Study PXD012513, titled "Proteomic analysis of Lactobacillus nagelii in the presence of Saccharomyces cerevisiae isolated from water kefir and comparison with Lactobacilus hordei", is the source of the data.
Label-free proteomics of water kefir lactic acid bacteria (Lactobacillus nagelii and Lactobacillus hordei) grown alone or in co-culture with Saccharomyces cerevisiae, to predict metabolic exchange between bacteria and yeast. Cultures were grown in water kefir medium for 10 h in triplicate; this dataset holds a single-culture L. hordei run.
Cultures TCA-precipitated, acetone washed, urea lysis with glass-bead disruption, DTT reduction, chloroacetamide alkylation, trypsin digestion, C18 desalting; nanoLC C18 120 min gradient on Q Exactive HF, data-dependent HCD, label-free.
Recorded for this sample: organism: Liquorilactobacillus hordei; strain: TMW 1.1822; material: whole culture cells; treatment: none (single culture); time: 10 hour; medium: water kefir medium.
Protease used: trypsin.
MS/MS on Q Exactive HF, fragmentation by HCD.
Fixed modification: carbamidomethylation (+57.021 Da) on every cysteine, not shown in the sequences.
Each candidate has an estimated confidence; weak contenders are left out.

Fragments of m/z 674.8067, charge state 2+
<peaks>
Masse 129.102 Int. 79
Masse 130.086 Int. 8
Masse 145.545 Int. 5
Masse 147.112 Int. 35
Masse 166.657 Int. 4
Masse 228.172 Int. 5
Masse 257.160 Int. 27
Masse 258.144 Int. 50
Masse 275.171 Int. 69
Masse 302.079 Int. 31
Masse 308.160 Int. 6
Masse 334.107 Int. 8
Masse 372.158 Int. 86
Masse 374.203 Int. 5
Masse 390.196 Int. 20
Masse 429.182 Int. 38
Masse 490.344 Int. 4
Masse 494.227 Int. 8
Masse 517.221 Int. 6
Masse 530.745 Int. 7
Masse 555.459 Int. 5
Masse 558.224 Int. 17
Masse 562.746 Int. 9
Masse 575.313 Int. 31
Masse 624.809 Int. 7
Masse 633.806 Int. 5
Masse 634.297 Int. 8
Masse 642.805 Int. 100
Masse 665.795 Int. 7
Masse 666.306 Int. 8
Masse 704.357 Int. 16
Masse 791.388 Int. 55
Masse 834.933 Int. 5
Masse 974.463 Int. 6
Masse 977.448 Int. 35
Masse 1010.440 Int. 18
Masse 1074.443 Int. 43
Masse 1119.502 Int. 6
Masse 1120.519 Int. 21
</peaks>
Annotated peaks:
129.102: y1-18
130.086: y1-17
147.112: y1
257.160: y2-18
258.144: y2-17
275.171: y2
308.160: b3-64
334.107: internal M(ox)GE
372.158: b3
390.196: y3
429.182: b4
494.227: b5-64
530.745: y10-64^2
558.224: b5
562.746: y10^2
575.313: y5
642.805: p-64^2
665.795: p-18^2
704.357: y6
791.388: y7
977.448: y9
1010.440: b10-64
1074.443: b10
Ranked matches:
* (pyro)-QLM(ox)GESEGKDQK (99%)
Modified residues: cyclisation to pyroglutamate on the N-terminus and oxidation on M3
Explained intensity: 85%
Bonds covered: 9 of 11
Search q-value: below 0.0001
Observed mass: 1347.599 Da
Residues the ladder does not order: Q1-L2, G8-K9